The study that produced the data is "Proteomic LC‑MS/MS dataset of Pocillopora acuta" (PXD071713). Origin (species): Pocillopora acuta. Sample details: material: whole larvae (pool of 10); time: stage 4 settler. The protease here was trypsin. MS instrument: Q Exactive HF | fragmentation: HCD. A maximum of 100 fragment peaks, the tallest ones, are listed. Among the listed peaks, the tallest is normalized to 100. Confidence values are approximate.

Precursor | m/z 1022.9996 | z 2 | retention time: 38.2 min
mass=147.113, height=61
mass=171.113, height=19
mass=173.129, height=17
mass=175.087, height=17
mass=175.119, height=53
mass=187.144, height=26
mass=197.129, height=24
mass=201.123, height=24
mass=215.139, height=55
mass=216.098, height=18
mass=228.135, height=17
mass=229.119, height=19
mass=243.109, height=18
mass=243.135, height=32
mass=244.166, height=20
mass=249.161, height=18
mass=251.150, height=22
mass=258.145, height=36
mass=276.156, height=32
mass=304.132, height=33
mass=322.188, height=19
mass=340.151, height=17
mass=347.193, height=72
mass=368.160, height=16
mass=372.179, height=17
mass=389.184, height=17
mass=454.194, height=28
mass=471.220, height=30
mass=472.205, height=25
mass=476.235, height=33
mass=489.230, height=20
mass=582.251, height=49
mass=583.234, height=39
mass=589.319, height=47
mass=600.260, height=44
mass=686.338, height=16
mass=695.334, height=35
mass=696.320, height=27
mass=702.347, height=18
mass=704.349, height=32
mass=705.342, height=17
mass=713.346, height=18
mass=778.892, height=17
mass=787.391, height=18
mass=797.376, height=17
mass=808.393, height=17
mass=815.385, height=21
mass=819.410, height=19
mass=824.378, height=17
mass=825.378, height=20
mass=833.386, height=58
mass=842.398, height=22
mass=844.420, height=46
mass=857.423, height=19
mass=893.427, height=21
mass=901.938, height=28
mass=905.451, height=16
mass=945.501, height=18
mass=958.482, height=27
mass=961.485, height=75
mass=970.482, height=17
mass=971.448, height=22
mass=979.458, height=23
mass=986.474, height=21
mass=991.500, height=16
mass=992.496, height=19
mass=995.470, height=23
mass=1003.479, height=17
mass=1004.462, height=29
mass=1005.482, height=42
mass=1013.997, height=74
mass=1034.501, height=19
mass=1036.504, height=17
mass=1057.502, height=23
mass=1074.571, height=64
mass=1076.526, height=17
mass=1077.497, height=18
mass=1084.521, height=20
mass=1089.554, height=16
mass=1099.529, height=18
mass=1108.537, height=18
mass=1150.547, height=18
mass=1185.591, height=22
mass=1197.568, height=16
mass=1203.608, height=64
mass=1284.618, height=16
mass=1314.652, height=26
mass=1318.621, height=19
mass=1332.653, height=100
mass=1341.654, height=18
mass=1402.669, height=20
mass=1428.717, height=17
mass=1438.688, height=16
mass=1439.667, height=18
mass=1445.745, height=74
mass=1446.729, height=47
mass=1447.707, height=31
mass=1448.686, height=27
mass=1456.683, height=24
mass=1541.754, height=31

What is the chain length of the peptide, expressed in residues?
17 residues.

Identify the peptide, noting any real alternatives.
ELDNQLEELKEDLEAEK
Conf.: 0.99

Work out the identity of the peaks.
147.113 y1, 276.156 y2, 347.193 y3, 476.235 y4, 589.319 y5, 704.349 y6, 833.386 y7, 961.485 y8, 1074.571 y9, 1203.608 y10, 1332.653 y11, 1445.745 y12, 787.391 y13(2+), 844.420 y14(2+), 901.938 y15(2+), 958.482 y16(2+), 243.135 b2, 472.205 b4, 600.260 b5, 713.346 b6, 842.398 b7, 1084.521 b9, 1341.654 b11, 1456.683 b12, 258.145 y2-H2O, 686.338 y6-H2O, 815.385 y7-H2O, 1185.591 y10-H2O, 1314.652 y11-H2O, 1428.717 y12-NH3, 778.892 y13-NH3(2+), 893.427 y15-NH3(2+), 340.151 b3-H2O, 454.194 b4-H2O, 582.251 b5-H2O, 583.234 b5-NH3, 695.334 b6-H2O, 696.320 b6-NH3, 824.378 b7-H2O, 1438.688 b12-H2O, 1439.667 b12-NH3, 215.139 a2, 1013.997 precursor-H2O(2+), 201.123 int LD-CO, 229.119 int LD, 243.109 int NQ, 372.179 int LEE, 471.220 int LDNQ

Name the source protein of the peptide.
Myosin motor domain-containing protein (pdam_00005731, A0A3M6UZZ8, Pocillopora damicornis), residues 1119 to 1135; it is shared, with other genes numbering 1.